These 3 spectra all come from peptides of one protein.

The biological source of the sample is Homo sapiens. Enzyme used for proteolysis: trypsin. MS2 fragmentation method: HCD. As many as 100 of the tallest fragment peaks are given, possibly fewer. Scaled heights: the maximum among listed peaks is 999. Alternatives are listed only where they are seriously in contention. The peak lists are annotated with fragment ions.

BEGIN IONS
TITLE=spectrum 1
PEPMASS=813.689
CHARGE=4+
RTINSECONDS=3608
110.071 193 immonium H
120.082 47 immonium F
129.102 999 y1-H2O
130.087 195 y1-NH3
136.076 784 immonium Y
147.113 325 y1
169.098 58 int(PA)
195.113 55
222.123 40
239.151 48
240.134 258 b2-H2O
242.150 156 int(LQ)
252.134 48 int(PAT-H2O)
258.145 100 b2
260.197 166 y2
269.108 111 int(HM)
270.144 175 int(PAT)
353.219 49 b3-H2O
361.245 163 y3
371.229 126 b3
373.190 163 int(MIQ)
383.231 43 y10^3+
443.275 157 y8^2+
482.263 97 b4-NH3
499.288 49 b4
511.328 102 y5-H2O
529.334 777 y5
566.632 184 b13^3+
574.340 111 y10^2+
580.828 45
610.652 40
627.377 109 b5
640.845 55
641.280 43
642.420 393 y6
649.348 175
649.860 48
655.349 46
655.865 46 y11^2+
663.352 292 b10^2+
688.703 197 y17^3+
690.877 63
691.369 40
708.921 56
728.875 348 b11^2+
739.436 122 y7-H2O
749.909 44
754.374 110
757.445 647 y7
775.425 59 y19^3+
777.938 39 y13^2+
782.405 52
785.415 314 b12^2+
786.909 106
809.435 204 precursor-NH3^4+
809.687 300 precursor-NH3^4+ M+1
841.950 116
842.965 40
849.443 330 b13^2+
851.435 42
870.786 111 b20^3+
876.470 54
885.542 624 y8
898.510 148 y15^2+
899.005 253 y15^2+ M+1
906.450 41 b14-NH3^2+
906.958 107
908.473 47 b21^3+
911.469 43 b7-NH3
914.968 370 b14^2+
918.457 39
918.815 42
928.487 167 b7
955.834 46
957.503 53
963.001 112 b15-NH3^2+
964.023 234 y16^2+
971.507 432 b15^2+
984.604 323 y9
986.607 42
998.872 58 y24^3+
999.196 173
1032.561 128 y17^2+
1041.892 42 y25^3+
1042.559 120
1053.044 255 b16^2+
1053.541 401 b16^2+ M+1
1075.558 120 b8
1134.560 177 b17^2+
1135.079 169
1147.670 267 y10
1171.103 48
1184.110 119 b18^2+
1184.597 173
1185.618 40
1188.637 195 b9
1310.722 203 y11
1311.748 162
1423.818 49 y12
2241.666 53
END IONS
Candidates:
#1 KELQKWDFIHMIQMLYYVKDIPATLK | 0.99

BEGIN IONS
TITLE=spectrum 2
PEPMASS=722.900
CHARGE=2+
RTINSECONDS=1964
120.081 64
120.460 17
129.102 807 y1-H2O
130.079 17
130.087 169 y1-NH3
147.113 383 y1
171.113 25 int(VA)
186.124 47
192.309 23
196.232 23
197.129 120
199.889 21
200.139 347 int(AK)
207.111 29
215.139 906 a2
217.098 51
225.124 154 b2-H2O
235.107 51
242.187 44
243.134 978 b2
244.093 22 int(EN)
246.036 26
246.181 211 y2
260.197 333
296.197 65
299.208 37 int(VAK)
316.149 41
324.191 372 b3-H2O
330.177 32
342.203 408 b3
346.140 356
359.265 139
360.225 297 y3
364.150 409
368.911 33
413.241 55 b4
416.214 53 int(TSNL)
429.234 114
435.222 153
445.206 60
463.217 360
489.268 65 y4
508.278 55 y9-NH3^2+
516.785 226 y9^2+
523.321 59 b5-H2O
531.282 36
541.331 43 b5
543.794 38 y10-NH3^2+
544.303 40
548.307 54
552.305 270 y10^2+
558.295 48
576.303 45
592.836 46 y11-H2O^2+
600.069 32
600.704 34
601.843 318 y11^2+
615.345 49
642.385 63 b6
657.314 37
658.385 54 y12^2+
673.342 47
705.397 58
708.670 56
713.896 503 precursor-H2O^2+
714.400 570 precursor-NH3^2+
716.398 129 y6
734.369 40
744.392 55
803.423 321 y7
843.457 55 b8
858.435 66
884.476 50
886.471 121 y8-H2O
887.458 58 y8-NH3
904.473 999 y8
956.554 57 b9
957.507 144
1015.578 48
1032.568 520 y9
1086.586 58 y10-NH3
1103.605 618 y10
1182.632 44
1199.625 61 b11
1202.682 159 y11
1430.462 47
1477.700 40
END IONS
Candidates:
#1 ELVAKTSNLENVK | 0.90

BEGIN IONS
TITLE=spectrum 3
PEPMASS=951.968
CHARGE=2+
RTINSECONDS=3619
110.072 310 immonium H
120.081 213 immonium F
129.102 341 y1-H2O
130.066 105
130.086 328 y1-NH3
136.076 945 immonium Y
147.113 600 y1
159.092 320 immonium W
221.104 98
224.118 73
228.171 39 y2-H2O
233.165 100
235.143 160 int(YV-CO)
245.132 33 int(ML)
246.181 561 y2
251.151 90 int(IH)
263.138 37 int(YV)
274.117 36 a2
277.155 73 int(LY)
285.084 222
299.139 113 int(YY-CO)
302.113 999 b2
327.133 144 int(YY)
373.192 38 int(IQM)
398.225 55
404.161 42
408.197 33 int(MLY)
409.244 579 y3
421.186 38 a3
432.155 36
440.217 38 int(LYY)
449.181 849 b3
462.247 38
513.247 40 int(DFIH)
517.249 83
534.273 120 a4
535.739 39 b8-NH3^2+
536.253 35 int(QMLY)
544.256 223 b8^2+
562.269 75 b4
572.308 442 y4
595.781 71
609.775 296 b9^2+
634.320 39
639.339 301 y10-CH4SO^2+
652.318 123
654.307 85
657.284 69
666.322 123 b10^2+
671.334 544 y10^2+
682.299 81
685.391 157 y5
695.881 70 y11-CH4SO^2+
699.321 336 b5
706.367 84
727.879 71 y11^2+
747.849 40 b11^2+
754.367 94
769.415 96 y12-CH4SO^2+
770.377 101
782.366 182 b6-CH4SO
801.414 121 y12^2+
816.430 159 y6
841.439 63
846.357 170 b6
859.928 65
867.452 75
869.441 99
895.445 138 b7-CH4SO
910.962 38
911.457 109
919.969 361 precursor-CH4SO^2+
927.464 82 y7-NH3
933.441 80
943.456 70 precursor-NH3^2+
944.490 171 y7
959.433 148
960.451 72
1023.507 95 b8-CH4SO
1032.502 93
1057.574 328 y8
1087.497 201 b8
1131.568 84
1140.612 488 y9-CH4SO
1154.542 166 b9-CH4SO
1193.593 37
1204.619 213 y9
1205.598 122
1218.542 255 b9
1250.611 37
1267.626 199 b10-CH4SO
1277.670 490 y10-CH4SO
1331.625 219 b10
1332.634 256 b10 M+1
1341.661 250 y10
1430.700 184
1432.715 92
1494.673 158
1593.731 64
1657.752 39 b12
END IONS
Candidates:
#1 WDFIHM[+15.9949]IQMLYYVK | 0.99

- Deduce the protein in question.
  Histamine N-methyltransferase (HNMT, P50135).

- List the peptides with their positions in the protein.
  ELVAKTSNLENVK (100-112), KELQKWDFIHMIQMLYYVKDIPATLK (131-156), WDFIHMIQMLYYVK (136-149).

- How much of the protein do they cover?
  13% of the protein: 39 of 292 residues.